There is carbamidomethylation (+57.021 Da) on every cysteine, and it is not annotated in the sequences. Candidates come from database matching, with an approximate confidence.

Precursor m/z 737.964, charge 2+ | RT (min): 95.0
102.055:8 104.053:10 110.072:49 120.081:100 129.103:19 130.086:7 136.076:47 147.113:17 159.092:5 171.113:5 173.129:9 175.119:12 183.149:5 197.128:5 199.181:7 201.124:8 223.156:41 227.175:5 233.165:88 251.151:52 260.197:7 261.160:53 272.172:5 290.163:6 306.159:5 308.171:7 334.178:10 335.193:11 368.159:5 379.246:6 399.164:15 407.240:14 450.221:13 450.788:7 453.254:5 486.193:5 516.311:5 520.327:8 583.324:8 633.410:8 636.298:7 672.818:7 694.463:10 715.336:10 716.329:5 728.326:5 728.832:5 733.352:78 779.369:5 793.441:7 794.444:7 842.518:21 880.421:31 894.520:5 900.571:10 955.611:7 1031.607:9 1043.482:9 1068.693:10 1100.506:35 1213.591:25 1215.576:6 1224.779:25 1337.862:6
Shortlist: {"HLGVILPAVMLALK": 0.99}
Modifications: none
Molecular formula: C70H123N17O15S
Calculated monoisotopic mass: 1473.9105 Da
Share of listed intensity explained: 33%
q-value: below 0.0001
Source protein: Stalled ribosome sensor GCN1 (GCN1, Q92616)
Position in protein: 2108-2121
Organism: Homo sapiens
Observed mass: 1473.913 Da
Order not shown by the fragments: P7-V9, L11-A12
Fragment ions:
- b2, 251.151
- imm H, 110.072
- a2, 223.156
- y12, 1224.779
- y8, 842.518
- y1-H2O, 129.103
- y1, 147.113
- b4, 407.240
- b9, 900.571
- imm M, 104.053
- y10, 1068.693
- b10, 1031.607
- b5, 520.327
- b6, 633.410
- y9, 955.611
- b3, 308.171
- y1-NH3, 130.086
- y2, 260.197
- b9^2, 450.788
- y13, 1337.862
- a4, 379.246
- b3-H2O, 290.163
- b10^2, 516.311

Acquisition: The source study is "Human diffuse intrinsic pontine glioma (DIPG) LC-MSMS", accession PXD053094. Sample species: Homo sapiens. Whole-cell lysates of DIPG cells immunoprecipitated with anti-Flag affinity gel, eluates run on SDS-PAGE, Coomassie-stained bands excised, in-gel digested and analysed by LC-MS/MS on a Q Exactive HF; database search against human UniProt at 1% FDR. Experimental condition: material: anti-Flag immunoprecipitate from whole-cell lysate; extract: Flag affinity pull-down, SDS-PAGE gel bands. Proteins were proteolysed with trypsin. Instrument: Q Exactive HF; fragmentation: HCD.